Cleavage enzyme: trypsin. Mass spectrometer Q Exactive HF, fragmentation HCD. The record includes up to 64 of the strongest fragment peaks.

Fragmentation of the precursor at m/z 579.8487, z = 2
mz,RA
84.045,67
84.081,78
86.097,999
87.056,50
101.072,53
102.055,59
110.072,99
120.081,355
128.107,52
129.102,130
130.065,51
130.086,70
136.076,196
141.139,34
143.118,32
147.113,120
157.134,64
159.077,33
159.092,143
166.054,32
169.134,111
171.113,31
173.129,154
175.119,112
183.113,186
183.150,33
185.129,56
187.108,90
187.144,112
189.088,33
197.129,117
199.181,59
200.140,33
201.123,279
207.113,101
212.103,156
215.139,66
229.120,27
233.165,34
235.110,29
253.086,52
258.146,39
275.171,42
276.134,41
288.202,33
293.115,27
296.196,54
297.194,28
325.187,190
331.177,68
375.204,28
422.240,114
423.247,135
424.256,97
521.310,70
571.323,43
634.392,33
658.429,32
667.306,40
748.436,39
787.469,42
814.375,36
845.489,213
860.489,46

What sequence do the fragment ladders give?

Since the precursor at m/z 579.8487 has charge 2+, its neutral mass is 1157.683 Da.

For the y series, read from the C-terminus and start from water plus a proton (19.018):
y1 147.113: +128.095 = K
y2 275.171: +128.058 = Q
y3 422.240: +147.069 = F
y4 521.310: +99.070 = V
y5 634.392: +113.082 = L/I
y6 748.436: +114.044 = N
y7 845.489: +97.053 = P
From the final y ion to the whole peptide (MH+): 313.20 = residues not identified by this step

The steps fix {313.20}PNLVFQK, where a mass stands for residues that they leave open. L stands for leucine or isoleucine, which have the same mass.

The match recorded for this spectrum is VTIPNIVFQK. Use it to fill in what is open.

- VTI: calculated 313.200, observed 313.20
Peptide mass: 1157.681 Da (calculated).

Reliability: 99%
Interpreted peaks:
147.11	y1
275.17	y2
422.24	y3
521.31	y4
634.39	y5
748.44	y6
845.49	y7
423.25	y7²⁺
201.12	b2
129.10	y1-H2O
130.09	y1-NH3
258.15	y2-NH3
183.11	b2-H2O
296.20	b3-H2O
173.13	a2
187.14	int. TI-CO
197.13	int. TI-H2O
212.10	int. PN
215.14	int. TI
276.13	int. FQ
325.19	int. IPN
375.20	int. VFQ
424.26	int. PNIV
571.32	int. PNIVF
84.05	Imm-Q-NH3
84.08	Imm-K-NH3
86.10	Imm-L/I
87.06	Imm-N
101.07	Imm-Q
120.08	Imm-F